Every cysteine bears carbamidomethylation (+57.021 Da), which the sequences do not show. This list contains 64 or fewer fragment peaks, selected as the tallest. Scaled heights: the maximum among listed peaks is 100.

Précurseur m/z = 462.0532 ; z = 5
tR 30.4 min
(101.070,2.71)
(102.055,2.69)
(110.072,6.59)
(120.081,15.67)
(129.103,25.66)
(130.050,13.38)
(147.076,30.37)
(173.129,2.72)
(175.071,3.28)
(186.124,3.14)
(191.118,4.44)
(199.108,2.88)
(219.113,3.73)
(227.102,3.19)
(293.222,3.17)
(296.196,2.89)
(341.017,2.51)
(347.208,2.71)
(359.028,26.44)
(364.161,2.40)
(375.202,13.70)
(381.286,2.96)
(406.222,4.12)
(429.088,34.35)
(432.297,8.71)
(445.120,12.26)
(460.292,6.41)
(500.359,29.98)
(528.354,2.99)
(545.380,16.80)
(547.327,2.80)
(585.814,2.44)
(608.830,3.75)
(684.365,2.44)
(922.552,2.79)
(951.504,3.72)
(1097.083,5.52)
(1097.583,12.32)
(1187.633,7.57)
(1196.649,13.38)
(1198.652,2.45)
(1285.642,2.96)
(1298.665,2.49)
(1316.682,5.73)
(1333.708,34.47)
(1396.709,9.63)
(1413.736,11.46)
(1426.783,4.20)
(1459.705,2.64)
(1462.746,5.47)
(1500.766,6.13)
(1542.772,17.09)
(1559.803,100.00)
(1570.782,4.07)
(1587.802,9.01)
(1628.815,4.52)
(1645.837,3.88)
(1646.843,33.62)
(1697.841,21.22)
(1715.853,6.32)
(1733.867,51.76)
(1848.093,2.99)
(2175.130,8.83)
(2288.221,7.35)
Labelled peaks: 147.076: y(1) | 1097.583: y(10) | 1196.649: y(11) | 1333.708: y(12) | 1462.746: y(13) | 1559.803: y(14) | 1646.843: y(15) | 1733.867: y(16) | 1097.083: y(20)++ | 460.292: b(4) | 130.050: y(1)-NH3 | 1316.682: y(12)-NH3 | 1542.772: y(14)-NH3 | 1628.815: y(15)-H2O | 1715.853: y(16)-H2O | 2175.130: y(20)-H2O | 296.196: b(3)-NH3 | 432.297: a(4) | 175.071: internal SS | 186.124: internal GK | 191.118: internal AF-CO | 199.108: internal PE-CO | 219.113: internal AF | 227.102: internal PE | 347.208: internal KAF | 364.161: internal PEH | 101.070: imm Q | 102.055: imm E | 110.072: imm H | 120.081: imm F
Assignment: IKAFLSSPEHVNRPINGNGKQ (firm)
Mods: none; Error: +0.2 ppm; Share of listed intensity explained: 59%; Bonds covered: 10 of 20; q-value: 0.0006; Observed mass: 2305.230 Da

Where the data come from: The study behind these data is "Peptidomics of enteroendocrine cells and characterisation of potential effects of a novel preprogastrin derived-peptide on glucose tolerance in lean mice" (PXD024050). The sample was sourced from Mus musculus. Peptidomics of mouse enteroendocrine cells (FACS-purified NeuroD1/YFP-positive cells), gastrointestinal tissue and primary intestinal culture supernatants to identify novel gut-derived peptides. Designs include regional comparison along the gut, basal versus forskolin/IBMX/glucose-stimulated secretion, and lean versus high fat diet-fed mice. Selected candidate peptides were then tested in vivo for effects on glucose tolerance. Protein digestion was performed with trypsin. Spectrometer: Q Exactive.